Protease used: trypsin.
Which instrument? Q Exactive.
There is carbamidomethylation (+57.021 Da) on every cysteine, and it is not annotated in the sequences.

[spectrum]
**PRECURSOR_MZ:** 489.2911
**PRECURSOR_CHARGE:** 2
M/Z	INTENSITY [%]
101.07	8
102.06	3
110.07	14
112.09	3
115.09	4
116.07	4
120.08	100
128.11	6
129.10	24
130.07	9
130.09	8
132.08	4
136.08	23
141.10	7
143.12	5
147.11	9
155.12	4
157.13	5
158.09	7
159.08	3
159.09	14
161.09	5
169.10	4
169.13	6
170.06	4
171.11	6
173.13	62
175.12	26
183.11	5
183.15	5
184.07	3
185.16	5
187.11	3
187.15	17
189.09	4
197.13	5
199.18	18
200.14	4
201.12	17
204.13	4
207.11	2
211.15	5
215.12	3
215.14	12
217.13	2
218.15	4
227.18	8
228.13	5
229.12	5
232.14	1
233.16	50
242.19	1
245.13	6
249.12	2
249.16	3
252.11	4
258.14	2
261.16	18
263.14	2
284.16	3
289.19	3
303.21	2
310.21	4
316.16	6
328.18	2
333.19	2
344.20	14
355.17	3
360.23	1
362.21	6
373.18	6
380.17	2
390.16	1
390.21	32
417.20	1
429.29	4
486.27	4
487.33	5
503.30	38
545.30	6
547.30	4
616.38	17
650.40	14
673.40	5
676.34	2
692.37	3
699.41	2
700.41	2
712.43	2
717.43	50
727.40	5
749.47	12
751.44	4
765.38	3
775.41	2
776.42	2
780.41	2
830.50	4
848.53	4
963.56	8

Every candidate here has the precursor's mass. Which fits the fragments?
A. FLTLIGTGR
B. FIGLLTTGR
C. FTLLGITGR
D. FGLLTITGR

A, namely FLTLIGTGR.

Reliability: 0.99
Peaks accounted for: 112.09 -> imm(R-NH3), 120.08 -> imm(F), 143.12 -> internal IG-CO, 158.09 -> y1-NH3, 159.08 -> internal GT, 171.11 -> internal IG, 175.12 -> y1, 187.15 -> internal LT-CO, 197.13 -> internal LT-H2O, 199.18 -> internal LI-CO, 215.12 -> y2-NH3, 215.14 -> internal LT, 227.18 -> internal LI, 232.14 -> y2, 233.16 -> a2, 261.16 -> b2, 316.16 -> y3-NH3, 333.19 -> y3, 344.20 -> b3-H2O, 362.21 -> b3, 373.18 -> y4-NH3, 390.21 -> y4, 486.27 -> y5-NH3, 503.30 -> y5, 616.38 -> y6, 699.41 -> y7-H2O, 700.41 -> y7-NH3, 717.43 -> y7, 830.50 -> y8